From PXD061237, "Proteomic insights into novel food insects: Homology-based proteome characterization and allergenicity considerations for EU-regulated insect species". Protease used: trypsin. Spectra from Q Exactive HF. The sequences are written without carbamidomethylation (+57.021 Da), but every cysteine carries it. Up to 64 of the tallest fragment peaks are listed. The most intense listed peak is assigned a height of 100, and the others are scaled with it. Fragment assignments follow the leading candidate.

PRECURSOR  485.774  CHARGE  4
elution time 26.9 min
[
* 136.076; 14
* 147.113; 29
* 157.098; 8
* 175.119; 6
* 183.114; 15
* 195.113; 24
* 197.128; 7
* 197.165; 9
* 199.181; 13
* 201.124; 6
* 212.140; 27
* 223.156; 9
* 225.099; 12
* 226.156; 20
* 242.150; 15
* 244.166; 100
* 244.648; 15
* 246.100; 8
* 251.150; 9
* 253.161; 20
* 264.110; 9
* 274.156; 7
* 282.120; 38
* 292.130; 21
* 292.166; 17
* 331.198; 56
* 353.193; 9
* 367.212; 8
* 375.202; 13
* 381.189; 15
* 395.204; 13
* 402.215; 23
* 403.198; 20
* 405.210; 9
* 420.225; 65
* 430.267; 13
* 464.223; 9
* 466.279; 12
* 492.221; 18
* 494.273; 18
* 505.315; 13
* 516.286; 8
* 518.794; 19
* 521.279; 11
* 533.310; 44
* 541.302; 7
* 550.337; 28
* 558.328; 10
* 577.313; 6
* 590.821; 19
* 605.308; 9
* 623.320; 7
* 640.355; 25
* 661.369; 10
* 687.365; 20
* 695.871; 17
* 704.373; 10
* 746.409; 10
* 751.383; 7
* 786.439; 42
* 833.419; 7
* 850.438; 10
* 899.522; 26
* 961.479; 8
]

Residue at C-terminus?
K (lysine).

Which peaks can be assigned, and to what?
147.113 is y1, 244.166 is y2, 331.198 is y3, 430.267 is y4, 558.328 is y5, 687.365 is y6, 786.439 is y7, 899.522 is y8, 518.794 is y9^2+, 590.821 is y11^2+, 640.355 is y12^2+, 292.166 is b2, 420.225 is b3, 533.310 is b4, 661.369 is b5, 521.279 is b9^2+, 226.156 is y2-18, 157.098 is y3-18^2+, 541.302 is y5-17, 695.871 is y13-17^2+, 274.156 is b2-18, 402.215 is b3-18, 403.198 is b3-17, 516.286 is b4-17, 505.315 is a4, 223.156 is int HI-28, 225.099 is int SH, 242.150 is int QI, 251.150 is int HI, 264.110 is int GSH-18, 282.120 is int GSH, 292.130 is int YQ, 381.189 is int VGSH, 395.204 is int GSHI, 136.076 is imm(Y)

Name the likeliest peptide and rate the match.
1. KYQIQVGSHIVEQVSPK | 0.99

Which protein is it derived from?
Vitellogenin A (VgA, A0A1L5LBJ0, Locusta migratoria), residues 1063 to 1079.

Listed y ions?
y1, y2, y3, y4, y5, y6, y7, y8, y9, y11 and y12.

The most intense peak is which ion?
Ion: y2. m/z: 244.166. Corresponds to the last 2 residues (PK), charge 1+.

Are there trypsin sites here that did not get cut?
No cut occurred after K1, so the count is 1.